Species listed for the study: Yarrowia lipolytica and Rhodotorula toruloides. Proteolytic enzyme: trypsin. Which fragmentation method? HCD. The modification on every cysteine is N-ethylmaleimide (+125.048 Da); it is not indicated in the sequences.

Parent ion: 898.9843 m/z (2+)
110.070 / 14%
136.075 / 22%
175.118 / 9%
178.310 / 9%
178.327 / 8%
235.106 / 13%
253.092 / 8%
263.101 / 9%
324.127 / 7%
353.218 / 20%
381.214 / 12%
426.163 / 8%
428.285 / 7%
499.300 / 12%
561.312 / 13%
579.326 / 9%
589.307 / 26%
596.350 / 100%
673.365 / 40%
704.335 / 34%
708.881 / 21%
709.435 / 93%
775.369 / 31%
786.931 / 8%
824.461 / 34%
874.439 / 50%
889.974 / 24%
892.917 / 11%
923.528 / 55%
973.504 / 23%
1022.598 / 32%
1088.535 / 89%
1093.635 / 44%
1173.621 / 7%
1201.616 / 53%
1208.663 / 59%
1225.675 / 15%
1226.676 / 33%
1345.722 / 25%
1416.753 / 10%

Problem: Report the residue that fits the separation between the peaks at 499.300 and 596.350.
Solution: The gap amounts to 97.050; the matching residue is proline (P) at residue mass 97.053.

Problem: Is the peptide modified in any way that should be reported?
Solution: Yes. On the peptide: cyclisation to pyroglutamate on the N-terminus.

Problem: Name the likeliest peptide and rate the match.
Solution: {"[-17.0265]-QLGVAHDAVVDLPPNLR": "99%"}

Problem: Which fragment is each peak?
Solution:
- 110.070: imm H
- 175.118: y1
- 253.092: HD internal
- 324.127: AHD internal
- 353.218: a4
- 381.214: b4
- 499.300: y4
- 561.312: a6
- 579.326: y5-NH3
- 589.307: b6
- 596.350: y5
- 673.365: y12++
- 704.335: b7
- 708.881: y13++
- 709.435: y6
- 775.369: b8
- 786.931: y15++
- 824.461: y7
- 874.439: b9
- 889.974: p-H2O++
- 923.528: y8
- 973.504: b10
- 1022.598: y9
- 1088.535: b11
- 1093.635: y10
- 1173.621: a12
- 1201.616: b12
- 1208.663: y11
- 1345.722: y12
- 1416.753: y13

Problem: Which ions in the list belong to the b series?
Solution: b4, b6, b7, b8, b9, b10, b11 and b12.

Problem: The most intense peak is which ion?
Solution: The peak at m/z 596.350 comes from y5, that is, the last 5 residues (PPNLR), charge 1+.

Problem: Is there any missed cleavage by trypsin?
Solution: Zero.